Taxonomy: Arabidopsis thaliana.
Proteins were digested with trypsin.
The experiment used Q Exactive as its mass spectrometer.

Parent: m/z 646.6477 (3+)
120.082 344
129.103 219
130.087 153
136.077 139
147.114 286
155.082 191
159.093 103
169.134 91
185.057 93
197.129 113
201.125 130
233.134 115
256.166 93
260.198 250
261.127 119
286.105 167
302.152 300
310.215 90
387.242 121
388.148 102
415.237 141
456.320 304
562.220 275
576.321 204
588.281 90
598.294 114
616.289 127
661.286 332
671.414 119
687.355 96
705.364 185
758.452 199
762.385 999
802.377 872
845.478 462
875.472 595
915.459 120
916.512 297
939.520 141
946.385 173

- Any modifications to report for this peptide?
  Yes, modified as follows: oxidation on M1 and carbamidomethylation on C15.

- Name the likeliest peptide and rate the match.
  {"M[+15.9949]LDADVTDSVIGEGC[+57.0215]VIK": "99%"}

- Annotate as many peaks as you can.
  y1 at 147.114, y2 at 260.198, y5 at 576.321, y6 at 705.364, y7 at 762.385, y8 at 875.472, b2 at 261.127, b5 at 562.220, b6 at 661.286, y1-H2O at 129.103, y1-NH3 at 130.087, y6-H2O at 687.355, b2-CH4SO at 197.129, b9-H2O at 946.385, a2 at 233.134, internal VT at 201.125

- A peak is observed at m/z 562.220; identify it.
  Ion b5 is the peak at m/z 562.220: the first 5 residues (MLDAD), charge 1+.